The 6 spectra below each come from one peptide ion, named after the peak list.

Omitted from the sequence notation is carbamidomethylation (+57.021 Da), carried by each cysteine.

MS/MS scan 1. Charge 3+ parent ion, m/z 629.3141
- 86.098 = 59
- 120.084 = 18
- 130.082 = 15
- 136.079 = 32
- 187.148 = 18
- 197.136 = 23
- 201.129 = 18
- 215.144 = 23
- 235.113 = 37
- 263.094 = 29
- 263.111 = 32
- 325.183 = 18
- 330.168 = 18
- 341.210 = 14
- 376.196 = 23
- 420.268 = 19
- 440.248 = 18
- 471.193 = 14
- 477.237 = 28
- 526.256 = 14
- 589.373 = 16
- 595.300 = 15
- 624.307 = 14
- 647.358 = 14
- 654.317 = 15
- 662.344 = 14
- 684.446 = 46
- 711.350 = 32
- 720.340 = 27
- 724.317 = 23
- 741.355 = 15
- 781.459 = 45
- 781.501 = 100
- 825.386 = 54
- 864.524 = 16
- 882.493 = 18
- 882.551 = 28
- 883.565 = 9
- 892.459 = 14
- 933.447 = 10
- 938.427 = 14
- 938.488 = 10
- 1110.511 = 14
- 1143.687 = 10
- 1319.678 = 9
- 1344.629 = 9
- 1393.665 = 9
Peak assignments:
- 654.32: y_6
- 711.35: y_7 +G
- 825.39: y_8 +N
- 938.49: y_9 +I
- 1110.51: y_11 +GD
- 1344.63: y_13 +AY
- 330.17: b_3 +TID
- 187.15: a_2
- 86.10: imm(L/I)
Top candidate: TIDLVAYGDINGFSAMAK (90%)

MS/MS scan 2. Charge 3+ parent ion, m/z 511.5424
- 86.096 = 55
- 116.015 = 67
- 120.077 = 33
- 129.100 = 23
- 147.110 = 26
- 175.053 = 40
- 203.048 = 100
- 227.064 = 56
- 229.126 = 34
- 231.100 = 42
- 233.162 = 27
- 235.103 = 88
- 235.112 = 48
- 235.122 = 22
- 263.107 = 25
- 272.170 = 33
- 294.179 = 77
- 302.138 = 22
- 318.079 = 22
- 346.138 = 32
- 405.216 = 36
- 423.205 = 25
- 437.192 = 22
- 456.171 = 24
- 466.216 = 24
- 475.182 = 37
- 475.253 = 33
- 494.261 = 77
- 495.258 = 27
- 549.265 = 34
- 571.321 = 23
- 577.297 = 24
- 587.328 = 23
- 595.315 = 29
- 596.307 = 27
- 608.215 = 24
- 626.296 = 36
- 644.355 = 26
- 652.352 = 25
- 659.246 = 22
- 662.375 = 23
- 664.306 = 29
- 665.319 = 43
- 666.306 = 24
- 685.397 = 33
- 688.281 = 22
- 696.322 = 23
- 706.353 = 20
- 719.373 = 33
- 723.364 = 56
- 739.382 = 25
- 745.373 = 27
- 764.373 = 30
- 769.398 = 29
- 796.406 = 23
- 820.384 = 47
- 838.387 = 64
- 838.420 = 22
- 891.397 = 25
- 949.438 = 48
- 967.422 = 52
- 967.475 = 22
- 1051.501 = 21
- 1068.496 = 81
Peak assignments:
- 294.18: y_2 +FK
- 494.26: y_4 +AE
- 595.32: y_5 +T
- 723.36: y_6 +Q
- 838.39: y_7 +D
- 967.42: y_8 +E
- 1068.50: y_9 +T
- 203.05: b_1 +(ac)-C
- 318.08: b_2 +D
- 129.10: y_1-H2O
- 405.22: y_3-H2O
- 577.30: y_5-H2O
- 706.35: y_6-NH3
- 820.38: y_7-H2O
- 949.44: y_8-H2O
- 175.05: a_1
Top candidate: (ac)-CDFTEDQTAEFK (99%)

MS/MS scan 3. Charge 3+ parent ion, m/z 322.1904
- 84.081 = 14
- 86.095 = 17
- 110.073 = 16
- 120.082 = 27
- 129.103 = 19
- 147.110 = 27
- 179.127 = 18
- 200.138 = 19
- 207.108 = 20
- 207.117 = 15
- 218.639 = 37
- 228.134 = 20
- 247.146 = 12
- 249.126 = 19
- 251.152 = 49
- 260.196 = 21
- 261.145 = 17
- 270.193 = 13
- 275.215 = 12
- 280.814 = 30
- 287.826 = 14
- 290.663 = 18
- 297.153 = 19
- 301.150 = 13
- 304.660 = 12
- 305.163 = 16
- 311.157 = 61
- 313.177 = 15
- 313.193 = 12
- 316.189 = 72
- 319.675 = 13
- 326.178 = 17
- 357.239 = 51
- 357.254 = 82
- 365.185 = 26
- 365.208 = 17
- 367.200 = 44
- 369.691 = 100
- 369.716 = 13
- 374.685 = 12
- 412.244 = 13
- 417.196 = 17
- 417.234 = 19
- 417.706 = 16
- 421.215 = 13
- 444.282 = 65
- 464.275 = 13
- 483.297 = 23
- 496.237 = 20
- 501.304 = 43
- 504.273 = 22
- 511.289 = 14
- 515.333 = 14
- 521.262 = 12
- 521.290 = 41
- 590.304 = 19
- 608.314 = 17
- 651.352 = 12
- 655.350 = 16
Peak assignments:
- 147.11: y_1 +K
- 260.20: y_2 +L
- 357.25: y_3 +P
- 179.13: y_3^2
- 444.28: y_4 +S
- 501.30: y_5 +G
- 251.15: b_2 +IH
- 521.29: b_5 +NVG
- 261.15: b_5^2
- 608.31: b_6 +S
- 304.66: b_6^2
- 129.10: y_1-H2O
- 483.30: y_5-H2O
- 417.23: y_8-H2O^2
- 590.30: b_6-H2O
- 316.19: parent-H2O^3
- 84.08: imm(K-NH3)
- 86.10: imm(L/I)
- 110.07: imm(H)
Top candidate: IHNVGSPLK (99%)

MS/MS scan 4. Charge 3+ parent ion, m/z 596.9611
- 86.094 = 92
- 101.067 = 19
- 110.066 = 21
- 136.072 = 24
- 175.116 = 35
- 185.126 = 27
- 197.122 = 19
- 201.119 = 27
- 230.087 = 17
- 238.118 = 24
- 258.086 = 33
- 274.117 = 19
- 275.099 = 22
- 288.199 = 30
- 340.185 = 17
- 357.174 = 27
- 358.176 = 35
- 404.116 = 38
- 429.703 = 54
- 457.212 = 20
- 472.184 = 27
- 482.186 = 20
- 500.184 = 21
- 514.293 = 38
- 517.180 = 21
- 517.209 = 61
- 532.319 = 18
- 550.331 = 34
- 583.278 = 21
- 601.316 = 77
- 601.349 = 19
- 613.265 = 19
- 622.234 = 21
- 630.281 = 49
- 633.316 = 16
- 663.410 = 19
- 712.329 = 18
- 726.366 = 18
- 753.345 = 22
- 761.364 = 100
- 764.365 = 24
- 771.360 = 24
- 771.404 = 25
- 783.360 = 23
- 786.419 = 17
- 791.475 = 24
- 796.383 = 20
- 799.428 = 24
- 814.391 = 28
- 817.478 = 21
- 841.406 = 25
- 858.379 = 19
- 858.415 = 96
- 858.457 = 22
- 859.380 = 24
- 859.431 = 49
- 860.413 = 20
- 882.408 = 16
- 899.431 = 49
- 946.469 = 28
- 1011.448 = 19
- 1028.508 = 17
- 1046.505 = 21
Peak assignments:
- 175.12: y_1 +R
- 288.20: y_2 +I
- 514.29: y_4 +PE
- 601.32: y_5 +S
- 761.36: y_6 +C
- 858.42: y_7 +P
- 429.70: y_7^2
- 1046.51: y_9 +TS
- 274.12: b_2 +IC
- 517.21: b_4 +NE
- 630.28: b_5 +I
- 1028.51: b_9
- 500.18: b_4-NH3
- 613.27: b_5-NH3
- 340.19: internal-PEI
- 357.17: internal-NEI
- 86.09: imm(L/I)
Top candidate: ICNEILTSPCSPEIR (99%)

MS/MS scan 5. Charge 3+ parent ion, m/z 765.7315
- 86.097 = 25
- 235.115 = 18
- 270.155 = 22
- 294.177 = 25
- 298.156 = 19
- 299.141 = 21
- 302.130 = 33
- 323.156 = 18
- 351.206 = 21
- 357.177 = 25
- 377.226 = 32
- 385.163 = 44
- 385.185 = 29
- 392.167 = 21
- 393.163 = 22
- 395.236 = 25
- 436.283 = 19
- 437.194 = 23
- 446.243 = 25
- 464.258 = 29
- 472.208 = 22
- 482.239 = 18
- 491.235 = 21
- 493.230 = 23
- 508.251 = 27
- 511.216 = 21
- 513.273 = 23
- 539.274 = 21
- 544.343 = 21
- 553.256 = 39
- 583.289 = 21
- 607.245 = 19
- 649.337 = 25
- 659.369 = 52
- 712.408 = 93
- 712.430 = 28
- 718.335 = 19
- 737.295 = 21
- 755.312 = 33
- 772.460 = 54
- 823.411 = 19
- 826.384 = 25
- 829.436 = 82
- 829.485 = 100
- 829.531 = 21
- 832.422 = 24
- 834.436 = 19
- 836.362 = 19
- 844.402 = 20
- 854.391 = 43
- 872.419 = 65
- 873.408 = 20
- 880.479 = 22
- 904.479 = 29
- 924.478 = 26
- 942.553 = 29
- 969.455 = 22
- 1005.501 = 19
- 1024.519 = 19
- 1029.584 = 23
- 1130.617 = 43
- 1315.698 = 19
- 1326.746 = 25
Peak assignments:
- 544.34: y_5
- 659.37: y_6 +D
- 772.46: y_7 +I
- 829.49: y_8 +G
- 942.55: y_9 +I
- 1029.58: y_10 +S
- 1326.75: y_13 +PVT
- 712.41: y_14^2 +P
- 302.13: b_3 +TAE
- 969.46: b_10
- 904.48: y_18-H2O^2
- 755.31: b_8-H2O
- 854.39: b_9-H2O
- 86.10: imm(L/I)
Top candidate: TAEPAESSVPPVTSIGIDNLGLK (90%)

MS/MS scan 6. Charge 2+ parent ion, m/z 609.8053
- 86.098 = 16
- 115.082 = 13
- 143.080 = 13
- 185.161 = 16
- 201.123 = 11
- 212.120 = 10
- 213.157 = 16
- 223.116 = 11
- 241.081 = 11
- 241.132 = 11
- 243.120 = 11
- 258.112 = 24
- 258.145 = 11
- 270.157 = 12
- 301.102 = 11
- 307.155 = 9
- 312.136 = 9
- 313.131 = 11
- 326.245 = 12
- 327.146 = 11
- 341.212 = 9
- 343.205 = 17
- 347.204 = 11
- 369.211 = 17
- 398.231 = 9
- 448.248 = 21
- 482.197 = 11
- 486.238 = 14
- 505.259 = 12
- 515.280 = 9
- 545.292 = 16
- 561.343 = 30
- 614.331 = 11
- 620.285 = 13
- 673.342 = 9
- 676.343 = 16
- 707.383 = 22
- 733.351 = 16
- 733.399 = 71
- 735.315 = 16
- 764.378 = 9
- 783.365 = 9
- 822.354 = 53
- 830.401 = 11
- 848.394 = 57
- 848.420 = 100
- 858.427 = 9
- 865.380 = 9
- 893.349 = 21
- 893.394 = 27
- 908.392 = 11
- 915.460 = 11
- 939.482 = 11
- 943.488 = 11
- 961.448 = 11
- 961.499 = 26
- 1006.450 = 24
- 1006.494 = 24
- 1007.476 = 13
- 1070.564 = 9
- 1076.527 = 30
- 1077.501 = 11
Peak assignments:
- 505.26: y_4
- 620.29: y_5 +D
- 735.32: y_6 +D
- 822.35: y_7 +S
- 893.39: y_8 +A
- 1006.45: y_9 +L
- 213.16: b_2 +VI
- 326.25: b_3 +L
- 86.10: imm(L/I)
Top candidate: VILASDDGCIR (99%)

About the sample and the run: The sample originates from Homo sapiens. Tryptic digest of 4 µg cell lysate injected directly onto a 2 m, 100 µm i.d. monolithic silica C18 capillary column; 8 h gradient at 500 nL/min; TripleTOF 5600. Digest: trypsin. Spectrometer: TripleTOF 5600.